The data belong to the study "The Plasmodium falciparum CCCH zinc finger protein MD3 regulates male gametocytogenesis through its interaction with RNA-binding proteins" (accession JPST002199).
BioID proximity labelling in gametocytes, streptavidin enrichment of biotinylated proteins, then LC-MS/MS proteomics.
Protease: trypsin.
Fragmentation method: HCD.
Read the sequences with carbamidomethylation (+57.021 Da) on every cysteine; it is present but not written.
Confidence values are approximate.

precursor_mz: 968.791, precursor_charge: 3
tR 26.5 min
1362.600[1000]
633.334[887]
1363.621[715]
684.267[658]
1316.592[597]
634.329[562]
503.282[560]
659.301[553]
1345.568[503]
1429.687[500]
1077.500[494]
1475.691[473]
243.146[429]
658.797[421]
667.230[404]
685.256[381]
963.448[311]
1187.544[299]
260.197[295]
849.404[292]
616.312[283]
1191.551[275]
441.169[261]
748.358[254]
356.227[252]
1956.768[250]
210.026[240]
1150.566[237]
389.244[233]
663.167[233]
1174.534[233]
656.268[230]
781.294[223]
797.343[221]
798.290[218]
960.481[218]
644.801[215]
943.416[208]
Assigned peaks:
| m/z | ion |
|---|---|
| 243.146 | b2 |
| 260.197 | y2 |
| 356.227 | b3 |
| 389.244 | y3 |
| 503.282 | y4 |
| 616.312 | b5-17 |
| 633.334 | b5 |
| 634.329 | y5 |
| 658.797 | b11^2 |
| 659.301 | b11^2 isotope |
| 748.358 | y6 |
| 849.404 | y7 |
| 963.448 | y8 |
| 1077.500 | y9 |
| 1174.534 | y10-17 |
| 1187.544 | b10 |
| 1191.551 | y10 |
| 1316.592 | b11 |
| 1345.568 | y12-17 |
| 1362.600 | y12 |
| 1429.687 | b12 |
| 1475.691 | y13 |
Assignment: NKINYPNNDNEIIGNNNNTNMNEIK
Confidence: confident, 99%
Calculated mass: 2903.3468 Da
Intensity explained: 66%
Stretches of unproven order: N1-K2, N4-Y5, P6-N10, G14-N15, I24-K25